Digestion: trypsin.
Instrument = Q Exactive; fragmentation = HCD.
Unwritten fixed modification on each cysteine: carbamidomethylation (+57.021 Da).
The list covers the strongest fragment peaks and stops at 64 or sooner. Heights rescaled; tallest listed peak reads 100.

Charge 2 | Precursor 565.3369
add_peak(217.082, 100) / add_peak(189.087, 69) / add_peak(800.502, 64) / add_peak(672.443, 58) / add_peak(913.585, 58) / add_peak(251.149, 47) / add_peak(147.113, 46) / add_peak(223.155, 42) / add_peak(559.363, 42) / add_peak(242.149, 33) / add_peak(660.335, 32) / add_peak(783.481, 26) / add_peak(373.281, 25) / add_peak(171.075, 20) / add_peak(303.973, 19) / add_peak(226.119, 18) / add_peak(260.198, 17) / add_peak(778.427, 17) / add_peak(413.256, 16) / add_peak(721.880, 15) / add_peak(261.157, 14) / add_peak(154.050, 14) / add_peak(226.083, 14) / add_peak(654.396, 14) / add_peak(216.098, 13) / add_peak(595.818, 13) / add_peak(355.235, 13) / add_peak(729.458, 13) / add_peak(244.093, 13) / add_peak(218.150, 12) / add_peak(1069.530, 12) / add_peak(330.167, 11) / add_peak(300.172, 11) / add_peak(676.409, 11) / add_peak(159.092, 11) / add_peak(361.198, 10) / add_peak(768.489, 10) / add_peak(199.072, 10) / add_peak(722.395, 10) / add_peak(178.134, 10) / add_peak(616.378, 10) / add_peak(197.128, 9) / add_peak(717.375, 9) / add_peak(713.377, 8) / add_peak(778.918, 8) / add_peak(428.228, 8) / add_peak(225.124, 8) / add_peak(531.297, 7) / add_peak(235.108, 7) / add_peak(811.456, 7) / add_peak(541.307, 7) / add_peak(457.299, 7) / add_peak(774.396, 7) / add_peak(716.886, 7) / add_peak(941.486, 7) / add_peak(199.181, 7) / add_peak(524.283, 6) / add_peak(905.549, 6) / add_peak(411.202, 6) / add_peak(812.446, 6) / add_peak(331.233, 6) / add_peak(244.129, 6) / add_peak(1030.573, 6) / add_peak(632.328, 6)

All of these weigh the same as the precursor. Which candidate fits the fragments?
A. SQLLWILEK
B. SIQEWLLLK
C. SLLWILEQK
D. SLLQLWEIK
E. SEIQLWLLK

Choice E, SEIQLWLLK. Number of matched b and y ions: 2 for A, 4 for B, 1 for C, 2 for D and 10 for E.

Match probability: 0.99
Assignments: 147.113 y1; 159.092 imm. W; 189.087 a2; 199.072 b2-H2O; 217.082 b2; 242.149 IQ internal; 260.198 y2; 300.172 LW internal; 330.167 b3; 355.235 IQL internal; 373.281 y3; 413.256 LWL internal; 428.228 QLW internal; 457.299 y7++; 559.363 y4; 672.443 y5; 783.481 y6-NH3; 800.502 y6; 913.585 y7